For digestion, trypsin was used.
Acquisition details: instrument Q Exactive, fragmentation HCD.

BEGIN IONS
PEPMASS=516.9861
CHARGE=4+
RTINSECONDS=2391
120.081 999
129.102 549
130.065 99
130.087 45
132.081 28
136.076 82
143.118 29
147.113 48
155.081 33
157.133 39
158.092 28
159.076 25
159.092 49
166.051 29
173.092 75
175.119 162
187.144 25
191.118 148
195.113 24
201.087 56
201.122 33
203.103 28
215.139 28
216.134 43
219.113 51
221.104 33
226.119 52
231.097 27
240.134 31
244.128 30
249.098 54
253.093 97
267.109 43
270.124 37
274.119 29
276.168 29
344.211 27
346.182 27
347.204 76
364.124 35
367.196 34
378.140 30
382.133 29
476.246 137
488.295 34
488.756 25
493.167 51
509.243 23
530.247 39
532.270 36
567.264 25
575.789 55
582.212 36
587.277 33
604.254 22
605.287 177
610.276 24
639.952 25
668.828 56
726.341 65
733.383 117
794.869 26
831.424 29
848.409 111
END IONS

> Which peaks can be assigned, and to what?
- 175.119: y1
- 276.168: y2
- 347.204: y3
- 476.246: y4
- 605.287: y5
- 733.383: y6
- 367.196: y6^2
- 848.409: y7
- 488.756: y8^2
- 532.270: y9^2
- 575.789: y10^2
- 668.828: y11^2
- 726.341: y12^2
- 794.869: y13^2
- 530.247: y13^3
- 639.952: y16^3
- 219.113: b2
- 158.092: y1-NH3
- 587.277: y5-H2O
- 191.118: a2
- 155.081: AT-H2O internal
- 173.092: AT internal
- 201.087: AE internal
- 216.134: SK internal
- 244.128: KD internal
- 249.098: EH-H2O internal
- 253.093: HD internal
- 267.109: EH internal
- 274.119: WS internal
- 364.124: EHD-H2O internal
- 382.133: EHD internal
- 120.081: immonium F
- 159.092: immonium W

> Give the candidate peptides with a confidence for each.
1) FAEEHDWSSKDKEEATR [very strong]